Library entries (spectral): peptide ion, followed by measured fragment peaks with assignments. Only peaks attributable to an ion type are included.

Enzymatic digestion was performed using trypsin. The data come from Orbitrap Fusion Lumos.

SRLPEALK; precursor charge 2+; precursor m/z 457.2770
102.055 = 2 immonium E
129.102 = 34 y1-H2O
130.086 = 31 y1-NH3
147.113 = 43 y1
227.114 = 9 b2-NH3
242.186 = 3 y2-H2O
244.139 = 5 b2
260.196 = 11 y2
292.164 = 4 b5++
298.139 = 4 int PEA
327.682 = 3 b6++
329.228 = 4 a3
331.235 = 10 y3
340.195 = 3 b3-NH3
357.223 = 7 b3
448.761 = 1 parent-NH3++
454.277 = 2 b4
555.324 = 10 a5
557.330 = 4 y5
583.320 = 57 b5
626.361 = 23 a6
654.355 = 96 b6
670.411 = 3 y6
739.445 = 49 a7
767.440 = 39 b7
913.548 = 100 parent
How sure: 98%